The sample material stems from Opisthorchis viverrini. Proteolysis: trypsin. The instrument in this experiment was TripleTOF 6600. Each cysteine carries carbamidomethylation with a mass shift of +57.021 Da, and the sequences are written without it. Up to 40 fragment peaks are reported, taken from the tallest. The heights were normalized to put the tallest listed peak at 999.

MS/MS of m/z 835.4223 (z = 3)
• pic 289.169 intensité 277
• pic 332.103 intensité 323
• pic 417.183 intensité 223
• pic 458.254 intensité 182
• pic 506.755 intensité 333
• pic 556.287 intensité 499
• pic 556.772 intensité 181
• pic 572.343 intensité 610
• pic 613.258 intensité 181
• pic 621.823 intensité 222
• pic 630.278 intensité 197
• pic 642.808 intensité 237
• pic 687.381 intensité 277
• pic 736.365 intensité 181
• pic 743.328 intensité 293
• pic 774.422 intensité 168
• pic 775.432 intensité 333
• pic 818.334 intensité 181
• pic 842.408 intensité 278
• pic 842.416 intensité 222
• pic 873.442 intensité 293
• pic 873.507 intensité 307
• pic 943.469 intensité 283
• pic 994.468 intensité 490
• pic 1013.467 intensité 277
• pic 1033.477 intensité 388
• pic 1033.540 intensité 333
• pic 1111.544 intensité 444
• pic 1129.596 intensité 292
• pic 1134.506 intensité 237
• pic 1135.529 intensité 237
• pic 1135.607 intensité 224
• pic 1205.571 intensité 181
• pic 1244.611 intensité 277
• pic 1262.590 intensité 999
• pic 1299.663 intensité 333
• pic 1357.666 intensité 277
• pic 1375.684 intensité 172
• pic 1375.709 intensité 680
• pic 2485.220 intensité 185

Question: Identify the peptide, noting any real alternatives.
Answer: CGNINAIVTSVIGATCVSDGLINR
Est. probability: 99%

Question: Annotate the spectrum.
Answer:
* 289.169 = y2 +NR
* 572.343 = y5 +GLI
* 687.381 = y6 +D
* 774.422 = y7 +S
* 873.507 = y8 +V
* 1033.540 = y9 +C
* 1205.571 = y11 +AT
* 1262.590 = y12 +G
* 1375.709 = y13 +I
* 332.103 = b3 +CGN
* 630.278 = b6 +INA
* 743.328 = b7 +I
* 842.416 = b8 +V
* 943.469 = b9 +T
* 1129.596 = b11 +SV
* 1299.663 = b13 +IG
* 1244.611 = y12-18
* 1357.666 = y13-18
* 1135.607 = y22-17^2
* 613.258 = b6-17
* 1013.467 = b10-17
* 1111.544 = b11-18

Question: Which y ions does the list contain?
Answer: y2, y5, y6, y7, y8, y9, y11, y12 and y13.

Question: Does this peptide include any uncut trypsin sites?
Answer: There are none.

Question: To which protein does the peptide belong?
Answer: Prominin (T265_09955, A0A074ZEY6), residues 672 to 695; the same sequence is also encoded elsewhere (other genes: 1).

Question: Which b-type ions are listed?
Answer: b3, b6, b7, b8, b9, b11 and b13.